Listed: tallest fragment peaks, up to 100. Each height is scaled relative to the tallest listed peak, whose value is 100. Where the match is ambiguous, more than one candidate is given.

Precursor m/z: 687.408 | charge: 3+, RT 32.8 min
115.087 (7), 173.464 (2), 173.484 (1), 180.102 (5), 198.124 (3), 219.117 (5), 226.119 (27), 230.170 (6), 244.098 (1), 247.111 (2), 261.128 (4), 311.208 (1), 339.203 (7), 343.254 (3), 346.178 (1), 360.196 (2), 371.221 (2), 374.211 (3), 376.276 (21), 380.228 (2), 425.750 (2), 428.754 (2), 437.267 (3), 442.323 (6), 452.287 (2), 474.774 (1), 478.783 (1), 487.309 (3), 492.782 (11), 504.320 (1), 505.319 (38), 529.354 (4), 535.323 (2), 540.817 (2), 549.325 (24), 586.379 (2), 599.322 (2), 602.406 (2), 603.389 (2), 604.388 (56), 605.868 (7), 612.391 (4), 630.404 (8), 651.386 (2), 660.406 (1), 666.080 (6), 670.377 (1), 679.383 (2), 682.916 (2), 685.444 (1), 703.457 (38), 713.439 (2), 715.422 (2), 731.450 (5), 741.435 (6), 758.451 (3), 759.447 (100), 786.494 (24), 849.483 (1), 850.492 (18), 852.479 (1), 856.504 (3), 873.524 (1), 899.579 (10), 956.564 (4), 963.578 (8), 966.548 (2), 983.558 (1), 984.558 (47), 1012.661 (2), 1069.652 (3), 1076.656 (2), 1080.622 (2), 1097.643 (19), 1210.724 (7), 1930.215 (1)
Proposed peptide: (+229.16)-LVSTEPQLLM(+15.99)VVEK(+229.16)
Reliability: firm
Other contenders: none
Elemental formula: C87[13C]8H164N18[15N]2O27S; Explained intensity: 84%
Ion assignments:
376.276,y1 +K(+229.16)
505.319,y2 +E
604.388,y3 +V
703.457,y4 +V
850.492,y5 +M(+15.99)
425.750,y5^2+
963.578,y6 +L
1076.656,y7 +L
651.386,y9^2+ +PQ
343.254,b1 +(+229.16)-L
442.323,b2 +V
529.354,b3 +S
630.404,b4 +T
759.447,b5 +E
856.504,b6 +P
984.558,b7 +Q
1097.643,b8 +L
1210.724,b9 +L
487.309,y2-18
586.379,y3-18
685.444,y4-18
786.494,y5-64
899.579,y6-64
1012.661,y7-64
612.391,b4-18
741.435,b5-18
966.548,b7-18
1080.622,b8-17
602.406,a4
731.450,a5
956.564,a7
1069.652,a8
666.080,p-64^3+
198.124,int PQ-28
219.117,int M(+15.99)V-28
226.119,int PQ
247.111,int M(+15.99)V
261.128,int LM(+15.99)
339.203,int PQL
346.178,int M(+15.99)VV
360.196,int LM(+15.99)V
374.211,int LLM(+15.99)
452.287,int PQLL
599.322,int PQLLM(+15.99)
230.170,cleaved tag

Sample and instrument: Material from Chlamydomonas reinhardtii was analysed. Conditions of this sample: material: extracellular vesicles from culture medium. Digestion enzyme: trypsin. Recorded with HCD fragmentation (instrument: Orbitrap Fusion).